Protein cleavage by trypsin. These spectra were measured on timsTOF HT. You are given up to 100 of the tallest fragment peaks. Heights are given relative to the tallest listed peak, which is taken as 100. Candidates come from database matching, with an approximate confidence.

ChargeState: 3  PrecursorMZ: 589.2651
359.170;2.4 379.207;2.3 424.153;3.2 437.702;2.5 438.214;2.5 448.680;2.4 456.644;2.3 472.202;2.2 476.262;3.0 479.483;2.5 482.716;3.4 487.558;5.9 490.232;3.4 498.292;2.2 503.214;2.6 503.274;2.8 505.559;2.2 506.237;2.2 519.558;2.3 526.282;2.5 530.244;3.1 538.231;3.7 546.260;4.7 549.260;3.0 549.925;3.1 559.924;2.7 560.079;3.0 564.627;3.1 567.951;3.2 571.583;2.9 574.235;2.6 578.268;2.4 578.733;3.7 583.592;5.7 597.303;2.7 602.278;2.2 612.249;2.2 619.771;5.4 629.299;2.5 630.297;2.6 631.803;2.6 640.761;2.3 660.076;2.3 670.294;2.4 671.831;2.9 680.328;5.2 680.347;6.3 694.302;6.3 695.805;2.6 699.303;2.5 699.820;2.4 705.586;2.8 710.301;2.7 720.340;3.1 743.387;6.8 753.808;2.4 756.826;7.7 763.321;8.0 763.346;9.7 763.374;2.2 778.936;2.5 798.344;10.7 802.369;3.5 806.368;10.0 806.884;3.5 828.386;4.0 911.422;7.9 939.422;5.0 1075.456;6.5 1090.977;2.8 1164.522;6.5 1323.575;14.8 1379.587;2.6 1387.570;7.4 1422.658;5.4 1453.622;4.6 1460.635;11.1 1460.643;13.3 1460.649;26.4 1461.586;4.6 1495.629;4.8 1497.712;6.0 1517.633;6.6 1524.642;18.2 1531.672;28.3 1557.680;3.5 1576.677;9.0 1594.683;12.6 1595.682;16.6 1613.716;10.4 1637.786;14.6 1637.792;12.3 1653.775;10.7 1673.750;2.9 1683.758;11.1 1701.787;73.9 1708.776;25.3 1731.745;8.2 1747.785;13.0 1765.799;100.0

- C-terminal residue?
  Lysine, i.e. K.

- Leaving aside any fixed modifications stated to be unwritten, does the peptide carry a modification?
  Yes, it carries oxidation on M6 and oxidation on M9.

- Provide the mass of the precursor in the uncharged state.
  Evaluating 3 × (m/z − 1.00728) gives 1764.773 Da.

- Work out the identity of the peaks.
  1531.672 → y13-CH4SO
1708.776 → y14
1524.642 → y12
1595.682 → y13
1460.643 → y12-CH4SO
798.344 → y13^2
911.422 → a8
1387.570 → y11
1075.456 → y9-H2O
694.302 → y11^2
583.592 → p-NH3^3
680.328 → y6
939.422 → b8
1461.586 → b12
538.231 → y9-H2O^2
802.369 → b7
482.716 → y8^2
549.260 → y5-NH3
526.282 → b5
753.808 → y12-H2O^2
379.207 → b4
612.249 → y10-NH3^2
763.374 → y7-CH4SO

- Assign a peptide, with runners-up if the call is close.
  GLAHFM(+15.99)EHM(+15.99)NFNGTK, 99%

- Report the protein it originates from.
  Insulinase family protein (D1632_06190, A0A3M7L9I9), residues 71 to 85; the same sequence is also encoded elsewhere (other genes: 1).

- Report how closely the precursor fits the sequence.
  The m/z should be 589.2643 in theory, so the error is +1.3 ppm.